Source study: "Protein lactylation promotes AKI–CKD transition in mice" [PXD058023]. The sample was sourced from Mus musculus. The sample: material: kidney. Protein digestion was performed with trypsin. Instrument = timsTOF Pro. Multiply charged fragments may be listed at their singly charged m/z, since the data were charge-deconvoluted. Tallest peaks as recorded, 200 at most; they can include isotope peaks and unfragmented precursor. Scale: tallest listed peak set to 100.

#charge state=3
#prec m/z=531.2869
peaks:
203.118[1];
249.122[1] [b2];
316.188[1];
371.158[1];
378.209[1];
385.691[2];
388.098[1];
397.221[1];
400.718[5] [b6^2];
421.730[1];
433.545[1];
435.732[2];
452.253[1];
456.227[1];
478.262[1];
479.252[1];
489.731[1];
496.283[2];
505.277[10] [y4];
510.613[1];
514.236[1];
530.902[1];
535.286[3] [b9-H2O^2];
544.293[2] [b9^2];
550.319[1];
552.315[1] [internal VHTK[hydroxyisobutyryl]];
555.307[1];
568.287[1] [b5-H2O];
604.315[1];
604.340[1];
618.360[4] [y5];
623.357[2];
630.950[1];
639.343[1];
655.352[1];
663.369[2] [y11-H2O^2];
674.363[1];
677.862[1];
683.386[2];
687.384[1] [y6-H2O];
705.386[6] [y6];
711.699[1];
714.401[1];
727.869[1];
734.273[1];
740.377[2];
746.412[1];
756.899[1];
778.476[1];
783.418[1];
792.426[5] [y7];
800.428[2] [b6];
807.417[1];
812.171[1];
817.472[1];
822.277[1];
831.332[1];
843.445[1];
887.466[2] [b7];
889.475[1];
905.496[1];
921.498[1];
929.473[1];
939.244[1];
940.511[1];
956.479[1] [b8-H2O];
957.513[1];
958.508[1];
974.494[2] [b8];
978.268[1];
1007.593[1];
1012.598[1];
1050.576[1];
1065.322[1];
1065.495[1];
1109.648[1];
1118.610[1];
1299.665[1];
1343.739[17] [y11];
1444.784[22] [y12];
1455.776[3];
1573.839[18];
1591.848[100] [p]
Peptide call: FTVHTK[hydroxyisobutyryl]SSLPNFK, 90%
PTMs: hydroxyisobutyrylation on K6 | Molecular formula: C74H114N18O21 | Precursor mass error: -1.1 ppm | From protein: Sorting nexin-6 (Snx6, Q6P8X1) | Protein's organism: Mus musculus | Measured neutral mass: 1590.839 Da